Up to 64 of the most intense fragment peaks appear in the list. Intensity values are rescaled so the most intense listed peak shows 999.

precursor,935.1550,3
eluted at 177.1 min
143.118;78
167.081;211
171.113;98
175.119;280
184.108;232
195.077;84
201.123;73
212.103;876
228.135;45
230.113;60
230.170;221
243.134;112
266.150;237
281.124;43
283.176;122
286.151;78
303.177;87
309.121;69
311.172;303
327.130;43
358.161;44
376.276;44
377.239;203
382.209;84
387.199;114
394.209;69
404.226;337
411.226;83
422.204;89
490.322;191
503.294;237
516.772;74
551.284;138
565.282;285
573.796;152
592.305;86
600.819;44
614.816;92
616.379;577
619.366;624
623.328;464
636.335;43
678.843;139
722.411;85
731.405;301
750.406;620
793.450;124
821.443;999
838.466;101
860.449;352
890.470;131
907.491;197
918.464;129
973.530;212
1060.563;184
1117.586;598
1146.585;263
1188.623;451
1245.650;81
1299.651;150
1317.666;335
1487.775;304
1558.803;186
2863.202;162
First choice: [+229.1629]-FLEMANPNVAGLEAGSIEDIVTQR
Match probability: 0.99
PTMs: a TMT 6/10/11-plex tag on the N-terminus
Molecular formula: C119[13C]4H200N31[15N]O40S
Theoretical neutral mass: 2802.4425 Da
Mass error: +0.2 ppm
Bonds covered: 20 of 23
Protein: Microtubule-actin cross-linking factor 1, isoforms 1/2/3/4/5 (MACF1, Q9UPN3)
Species: Homo sapiens
Observed mass: 2802.443 Da
Peak identities: b5 at 821.443; internal NP at 212.103; b3 at 619.366; b4 at 750.406; y10 at 1117.586; y5 at 616.379; y11 at 1188.623; y7 at 860.449; y3 at 404.226; y12 at 1317.666; y14 at 1487.775; internal PNV at 311.172; y6 at 731.405; y1 at 175.119; b8 at 1146.585; y4 at 503.294; internal NP-CO at 184.108; cleaved tag at 230.170; y8 at 973.530; b1 at 377.239; b2 at 490.322; y15 at 1558.803; y9 at 1060.563; b10-NH3 at 1299.651; b6-NH3 at 918.464; a5 at 793.450; y3-NH3 at 387.199; internal LE at 243.134; internal VA at 171.113; y2 at 303.177; a4 at 722.411; internal PNVA at 382.209; b9 at 1245.650; y2-NH3 at 286.151; internal VA-CO at 143.118; internal SI at 201.123; internal TQ at 230.113; internal VAG at 228.135; internal IED at 358.161

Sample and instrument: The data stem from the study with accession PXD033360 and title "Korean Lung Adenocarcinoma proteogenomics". Organism of origin: Homo sapiens. Recorded for this sample: material: lung tissue; clinical group: never-smoker lung adenocarcinoma without EGFR or ALK alteration; extract: tryptic peptides, high-pH reversed-phase fraction, global proteome; fraction: 19. Protease used: trypsin. MS2 spectra: HCD, acquired on Q Exactive.